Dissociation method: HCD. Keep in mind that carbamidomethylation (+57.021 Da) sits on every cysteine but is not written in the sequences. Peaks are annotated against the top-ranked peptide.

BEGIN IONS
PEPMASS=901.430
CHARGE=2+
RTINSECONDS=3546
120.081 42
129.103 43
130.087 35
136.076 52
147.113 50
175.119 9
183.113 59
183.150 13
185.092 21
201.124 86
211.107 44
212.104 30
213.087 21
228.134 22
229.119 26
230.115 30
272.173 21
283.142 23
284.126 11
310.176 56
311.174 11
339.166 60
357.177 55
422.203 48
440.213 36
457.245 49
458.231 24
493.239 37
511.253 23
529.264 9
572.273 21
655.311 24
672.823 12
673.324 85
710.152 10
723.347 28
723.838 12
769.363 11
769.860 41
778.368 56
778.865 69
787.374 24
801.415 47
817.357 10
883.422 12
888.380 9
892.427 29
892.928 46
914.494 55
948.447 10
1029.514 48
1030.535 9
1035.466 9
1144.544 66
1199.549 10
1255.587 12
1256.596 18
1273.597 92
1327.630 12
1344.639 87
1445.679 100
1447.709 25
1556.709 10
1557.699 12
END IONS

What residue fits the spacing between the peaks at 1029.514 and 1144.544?
Gap: 115.030 | Match: aspartate (D) | Residue mass: 115.027

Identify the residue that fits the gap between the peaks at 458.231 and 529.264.
The peaks are 71.033 apart, matching alanine (A) with residue mass 71.037.

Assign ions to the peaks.
y1 147.11, y2 310.18, y3 457.25, y4 572.27, y5 673.32, y6 801.42, y7 914.49, y8 1029.51, y9 1144.54, y10 1273.60, y11 1344.64, y11^2 672.82, y12 1445.68, y12^2 723.35, y13^2 787.37, b2 229.12, b3 357.18, b4 458.23, b5 529.26, y1-18 129.10, y1-17 130.09, y5-18 655.31, y10-18 1255.59, y13-17 1556.71, y13-18^2 778.37, y13-17^2 778.87, b2-18 211.11, b3-18 339.17, b4-18 440.21, b5-18 511.25, a2 201.12, parent-18^2 892.43, parent-17^2 892.93, int(QT-18) 212.10, int(VQ) 228.13, int(QT) 230.12, imm. F 120.08, imm. Y 136.08, y10-18 isotope 1256.60, y13-17 isotope 1557.70

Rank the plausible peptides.
EVQTAEDDLKTDFYK
Assignment confidence: firm, 99%